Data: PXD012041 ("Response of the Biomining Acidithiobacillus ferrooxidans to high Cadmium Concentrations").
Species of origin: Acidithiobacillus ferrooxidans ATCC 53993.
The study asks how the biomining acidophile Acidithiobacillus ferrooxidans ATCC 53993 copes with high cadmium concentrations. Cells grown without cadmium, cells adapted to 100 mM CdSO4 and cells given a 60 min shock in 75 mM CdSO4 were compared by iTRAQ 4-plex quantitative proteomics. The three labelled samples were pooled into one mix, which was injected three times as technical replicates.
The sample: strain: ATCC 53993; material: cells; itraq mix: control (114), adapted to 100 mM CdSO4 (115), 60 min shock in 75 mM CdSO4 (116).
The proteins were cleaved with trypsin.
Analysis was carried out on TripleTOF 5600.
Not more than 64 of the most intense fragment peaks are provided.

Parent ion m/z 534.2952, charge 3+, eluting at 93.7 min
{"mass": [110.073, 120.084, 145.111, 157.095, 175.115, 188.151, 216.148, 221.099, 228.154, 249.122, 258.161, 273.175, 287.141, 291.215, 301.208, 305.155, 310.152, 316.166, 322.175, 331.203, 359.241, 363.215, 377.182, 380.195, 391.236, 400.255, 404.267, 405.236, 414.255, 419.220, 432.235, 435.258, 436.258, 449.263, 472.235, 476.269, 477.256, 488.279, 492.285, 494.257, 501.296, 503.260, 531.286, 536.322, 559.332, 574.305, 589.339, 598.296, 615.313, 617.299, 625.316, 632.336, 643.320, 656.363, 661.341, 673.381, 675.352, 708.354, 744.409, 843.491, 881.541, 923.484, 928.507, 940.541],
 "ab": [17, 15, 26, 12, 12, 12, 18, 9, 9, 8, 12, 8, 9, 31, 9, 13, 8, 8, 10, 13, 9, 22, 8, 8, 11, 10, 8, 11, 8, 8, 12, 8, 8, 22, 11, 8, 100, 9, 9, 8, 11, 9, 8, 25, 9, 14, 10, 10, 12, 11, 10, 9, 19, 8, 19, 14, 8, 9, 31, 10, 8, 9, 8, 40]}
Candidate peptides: {"(+144.10)-AFNPSPVAHTLFR": "99%"}
Modified residues: an iTRAQ 4-plex tag on the N-terminus; Chemical formula: C72[13C]3H113N20[15N]O18; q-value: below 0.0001; Taxon: Acidithiobacillus ferrooxidans; Precursor neutral mass: 1599.864 Da; Order taken from the database: T10-R13
Identified fragments: 536.322 = y4 | 673.381 = y5 | 744.409 = y6 | 843.491 = y7 | 940.541 = y8 | 216.148 = b1 | 363.215 = b2 | 477.256 = b3 | 574.305 = b4 | 661.341 = b5 | 928.507 = b8 | 656.363 = y5-NH3 | 643.320 = b5-H2O | 188.151 = a1 | 449.263 = a3 | 310.152 = int(AHT) | 110.073 = imm(H) | 145.111 = cleaved tag